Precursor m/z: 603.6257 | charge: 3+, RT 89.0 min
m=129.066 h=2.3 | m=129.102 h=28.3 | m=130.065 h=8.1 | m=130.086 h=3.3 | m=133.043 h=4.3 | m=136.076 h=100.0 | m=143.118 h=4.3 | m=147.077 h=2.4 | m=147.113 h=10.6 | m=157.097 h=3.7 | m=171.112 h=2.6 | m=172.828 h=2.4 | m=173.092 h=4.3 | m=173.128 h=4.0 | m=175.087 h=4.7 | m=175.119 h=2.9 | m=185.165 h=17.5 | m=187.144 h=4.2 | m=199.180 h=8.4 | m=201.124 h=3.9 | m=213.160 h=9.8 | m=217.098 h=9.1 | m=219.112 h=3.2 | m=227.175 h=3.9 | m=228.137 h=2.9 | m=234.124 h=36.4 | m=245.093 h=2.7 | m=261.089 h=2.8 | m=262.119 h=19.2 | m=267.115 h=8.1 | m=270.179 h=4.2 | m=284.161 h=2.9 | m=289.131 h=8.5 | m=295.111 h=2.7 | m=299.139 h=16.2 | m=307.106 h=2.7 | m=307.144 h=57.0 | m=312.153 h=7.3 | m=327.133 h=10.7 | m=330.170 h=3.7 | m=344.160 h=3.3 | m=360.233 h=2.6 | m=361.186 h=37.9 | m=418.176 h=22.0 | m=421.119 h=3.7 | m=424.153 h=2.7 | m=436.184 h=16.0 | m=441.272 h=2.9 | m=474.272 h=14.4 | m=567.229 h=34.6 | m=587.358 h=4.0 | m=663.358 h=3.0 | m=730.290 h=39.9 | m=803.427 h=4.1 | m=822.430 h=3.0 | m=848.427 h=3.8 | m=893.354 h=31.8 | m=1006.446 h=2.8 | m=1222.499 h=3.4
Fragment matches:
imm(Y)	136.076
y2	307.144
y5	730.290
b3	361.186
a2	234.124
y4	567.229
y6	893.354
y1-18	129.102
y3-18	418.176
b2	262.119
int VL-28	185.165
int YY-28	299.139
y3	436.184
b4	474.272
int YY	327.133
y1	147.113
int VL	213.160
y2-18	289.131
int LL-28	199.180
int YM-28	267.115
imm(C(cam))	133.043
b7	803.427
b5	587.358
int LL	227.175
int MEC(+57.02)	421.119
y9	1222.499
y1-17	130.086
b3-17	344.160
int VLLD	441.272
int ME	261.089
y7	1006.446
b2-17	245.093
int YM	295.111
int YME	424.153
Proposed sequence: NFVLLDTLYYMEC(+57.02)K
Confidence in the match: 99%
Also possible: nothing close
Mods: carbamidomethylation on C13
Calculated monoisotopic mass: 1807.8525 Da
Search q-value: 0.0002
Protein match: Sushi domain-containing protein (DPMN_097607, A0A9D4R5W0)
Location: 132-145
Order taken from the database: N1-F2, D6-T7

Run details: Sample source (organism): Dreissena polymorpha. For digestion, trypsin was used. The measurements were made on Q Exactive HF.